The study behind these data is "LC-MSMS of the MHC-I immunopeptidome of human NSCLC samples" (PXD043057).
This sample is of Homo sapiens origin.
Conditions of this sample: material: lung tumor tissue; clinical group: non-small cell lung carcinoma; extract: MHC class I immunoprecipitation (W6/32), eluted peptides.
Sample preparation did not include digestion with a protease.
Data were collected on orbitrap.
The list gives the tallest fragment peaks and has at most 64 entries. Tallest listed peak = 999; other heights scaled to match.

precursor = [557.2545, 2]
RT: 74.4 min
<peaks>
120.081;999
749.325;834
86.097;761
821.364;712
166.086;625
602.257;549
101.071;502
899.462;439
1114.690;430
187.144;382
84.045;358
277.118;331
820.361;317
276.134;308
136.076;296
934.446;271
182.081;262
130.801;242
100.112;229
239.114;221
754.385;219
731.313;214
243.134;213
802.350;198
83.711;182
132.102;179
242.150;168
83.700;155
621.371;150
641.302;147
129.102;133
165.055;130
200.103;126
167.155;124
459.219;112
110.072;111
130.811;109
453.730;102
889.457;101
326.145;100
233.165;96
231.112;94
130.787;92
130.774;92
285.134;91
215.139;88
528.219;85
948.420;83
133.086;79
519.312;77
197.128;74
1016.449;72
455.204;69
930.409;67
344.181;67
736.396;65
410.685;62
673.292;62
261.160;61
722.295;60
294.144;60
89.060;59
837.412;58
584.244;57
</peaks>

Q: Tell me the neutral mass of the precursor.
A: The m/z less the proton mass (1.00728), all multiplied by 2, is 1112.494 Da.

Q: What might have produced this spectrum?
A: THSFEFAQF [very high]

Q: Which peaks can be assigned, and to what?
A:
m/z 84.05: imm. E-H2O
m/z 101.07: imm. Q
m/z 110.07: imm. H
m/z 120.08: imm. F
m/z 166.09: y1
m/z 239.11: b2
m/z 276.13: y2-H2O
m/z 277.12: y2-NH3
m/z 294.14: y2
m/z 326.15: b3
m/z 410.69: b7 2+
m/z 455.20: b4-H2O
m/z 584.24: b5-H2O
m/z 602.26: b5
m/z 731.31: b6-H2O
m/z 749.33: b6
m/z 802.35: b7-H2O
m/z 820.36: b7
m/z 930.41: b8-H2O
m/z 948.42: b8

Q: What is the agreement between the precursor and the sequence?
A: Computed m/z 557.2536, giving +1.6 ppm error.